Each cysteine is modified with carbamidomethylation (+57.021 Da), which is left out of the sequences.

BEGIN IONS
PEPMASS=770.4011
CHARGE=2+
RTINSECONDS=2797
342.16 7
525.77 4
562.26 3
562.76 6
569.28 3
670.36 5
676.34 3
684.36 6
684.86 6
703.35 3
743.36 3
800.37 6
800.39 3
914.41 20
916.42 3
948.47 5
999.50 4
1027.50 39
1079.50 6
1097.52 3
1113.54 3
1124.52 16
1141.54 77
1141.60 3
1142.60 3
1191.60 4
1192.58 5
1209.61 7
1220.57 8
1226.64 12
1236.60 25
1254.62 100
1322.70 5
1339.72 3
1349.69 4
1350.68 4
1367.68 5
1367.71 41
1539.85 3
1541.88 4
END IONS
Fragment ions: 342.16 = b3; 569.28 = b5; 800.37 = b8; 914.41 = b9; 1027.50 = b10; 1141.54 = b11; 1254.62 = b12; 1367.71 = b13; 684.36 = b13++; 1124.52 = b11-NH3; 562.26 = b11-H2O++; 562.76 = b11-NH3++; 1349.69 = b13-H2O; 1350.68 = b13-NH3; 999.50 = a10; 1113.54 = a11; 1226.64 = a12; 1339.72 = a13; 684.86 = b13++ M+1
Best hit: GFHINSSGNLNLIPG - 0.99
Modified residues: none
Chemical formula: C68H106N20O21
Calculated monoisotopic mass: 1538.7841 Da
Precursor mass error: +2.3 ppm
Share of listed intensity explained: 76%
Cleavages seen: 8 of 14
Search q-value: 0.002
Neutral mass: 1538.788 Da

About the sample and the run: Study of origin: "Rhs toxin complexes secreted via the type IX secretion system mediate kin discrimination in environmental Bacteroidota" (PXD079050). organism=Chryseobacterium nematophagum. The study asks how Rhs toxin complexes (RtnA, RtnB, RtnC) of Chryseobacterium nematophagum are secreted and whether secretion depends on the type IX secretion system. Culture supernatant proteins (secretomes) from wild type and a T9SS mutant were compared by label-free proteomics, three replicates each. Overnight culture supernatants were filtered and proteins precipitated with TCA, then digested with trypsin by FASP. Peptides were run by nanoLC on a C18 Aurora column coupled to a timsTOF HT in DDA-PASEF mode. The sample: material: culture supernatant (secreted proteins); genotype: wild type; time: overnight culture; extract: TCA precipitation. Enzyme: trypsin. Data acquired on timsTOF HT.